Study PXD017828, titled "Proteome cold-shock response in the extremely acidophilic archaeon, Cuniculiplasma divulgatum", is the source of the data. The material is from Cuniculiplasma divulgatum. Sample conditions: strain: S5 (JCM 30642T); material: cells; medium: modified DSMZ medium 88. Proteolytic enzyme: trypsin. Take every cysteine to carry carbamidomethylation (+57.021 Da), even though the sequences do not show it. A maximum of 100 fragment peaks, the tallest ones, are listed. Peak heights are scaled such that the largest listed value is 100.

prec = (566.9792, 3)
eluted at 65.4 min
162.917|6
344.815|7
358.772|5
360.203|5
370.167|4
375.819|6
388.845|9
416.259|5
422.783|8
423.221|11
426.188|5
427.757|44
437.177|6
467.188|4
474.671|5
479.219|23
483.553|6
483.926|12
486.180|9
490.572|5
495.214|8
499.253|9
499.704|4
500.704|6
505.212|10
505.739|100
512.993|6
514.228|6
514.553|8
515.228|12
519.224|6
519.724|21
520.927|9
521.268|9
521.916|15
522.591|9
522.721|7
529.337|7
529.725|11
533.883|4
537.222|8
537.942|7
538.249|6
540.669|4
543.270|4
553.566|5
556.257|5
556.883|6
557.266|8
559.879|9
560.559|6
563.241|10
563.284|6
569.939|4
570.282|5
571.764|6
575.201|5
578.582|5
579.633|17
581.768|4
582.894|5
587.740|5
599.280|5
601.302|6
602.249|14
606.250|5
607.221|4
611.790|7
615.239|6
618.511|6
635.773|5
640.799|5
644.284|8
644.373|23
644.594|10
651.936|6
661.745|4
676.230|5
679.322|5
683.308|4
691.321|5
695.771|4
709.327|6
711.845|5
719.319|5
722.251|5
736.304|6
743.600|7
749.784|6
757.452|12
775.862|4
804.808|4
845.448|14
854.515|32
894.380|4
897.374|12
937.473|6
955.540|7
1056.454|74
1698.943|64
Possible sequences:
* FKEEPLTPLDLIQR: 0.90
Modified residues: none
Molecular formula: C78H127N19O23
Calculated mass: 1697.9352 Da
Mass error: -11.4 ppm
Order not shown by the fragments: F1-L6, I12-R14
Explained peaks: y3 416.259, b7++ 423.221, y7++ 427.757, y4 529.337, y5 644.373, y6 757.452, b7 845.448, y7 854.515, y8 955.540, precursor 1698.943